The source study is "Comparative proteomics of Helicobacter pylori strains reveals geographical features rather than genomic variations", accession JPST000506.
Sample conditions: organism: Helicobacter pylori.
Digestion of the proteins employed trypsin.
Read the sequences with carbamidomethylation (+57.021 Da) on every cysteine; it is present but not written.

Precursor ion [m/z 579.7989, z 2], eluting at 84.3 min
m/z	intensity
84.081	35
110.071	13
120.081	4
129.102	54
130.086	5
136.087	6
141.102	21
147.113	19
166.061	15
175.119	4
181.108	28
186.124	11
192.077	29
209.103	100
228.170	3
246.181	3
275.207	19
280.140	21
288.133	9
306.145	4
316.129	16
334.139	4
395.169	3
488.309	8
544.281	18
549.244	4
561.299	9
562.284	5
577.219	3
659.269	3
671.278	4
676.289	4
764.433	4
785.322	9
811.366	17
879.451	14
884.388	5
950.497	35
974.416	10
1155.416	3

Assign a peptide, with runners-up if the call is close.
AHADFENVKK - 0.99

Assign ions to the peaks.
b2: 209.103
y1-H2O: 129.102
y8: 950.497
K-NH3 immonium: 84.081
a2: 181.108
b3: 280.140
y1: 147.113
y2: 275.207
y9²⁺: 544.281
y7: 879.451
H immonium: 110.071
b7: 785.322
y1-NH3: 130.086
b8: 884.388
y6: 764.433
b6: 671.278
int. ADF: 334.139
F immonium: 120.081
int. VK: 228.170
b4: 395.169

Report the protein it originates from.
Protein GrpE (grpE, A0A238GTK1, Helicobacter pylori), residues 62 to 71.

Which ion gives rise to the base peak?
m/z 209.103 represents b2, namely the first 2 residues (AH), charge 1+.

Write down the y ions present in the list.
y1, y2, y6, y7, y8 and y9.

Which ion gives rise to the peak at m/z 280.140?
At m/z 280.140: b3, corresponding to the first 3 residues (AHA), charge 1+.